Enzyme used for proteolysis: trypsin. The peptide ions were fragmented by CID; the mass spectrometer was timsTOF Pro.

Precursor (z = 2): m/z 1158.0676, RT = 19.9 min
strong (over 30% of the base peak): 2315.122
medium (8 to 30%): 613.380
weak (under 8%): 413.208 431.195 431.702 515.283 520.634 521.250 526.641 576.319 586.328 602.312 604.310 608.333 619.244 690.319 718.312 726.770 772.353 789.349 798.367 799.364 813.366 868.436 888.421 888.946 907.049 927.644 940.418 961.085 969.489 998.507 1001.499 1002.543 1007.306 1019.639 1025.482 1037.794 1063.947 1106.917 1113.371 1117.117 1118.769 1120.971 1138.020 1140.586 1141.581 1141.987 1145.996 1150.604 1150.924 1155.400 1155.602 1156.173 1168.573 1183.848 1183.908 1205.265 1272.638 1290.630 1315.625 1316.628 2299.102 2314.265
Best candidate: GGGNAFDVAVIFAANINYDTGTK, probable, 90%
PTMs: none | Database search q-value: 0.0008 | Stretches of unproven order: G1-D7, F12-A14, N15-I16, N17-Y18, D19-K23
Peak labels: 521.250 is y5, 798.367 is y7, 1025.482 is y9, 619.244 is b7, 718.312 is b8, 789.349 is b9, 888.421 is b10, 1001.499 is b11, 1290.630 is b14, 1272.638 is b14-H2O, 690.319 is a8, 2315.122 is prec, 799.364 is y7 isotope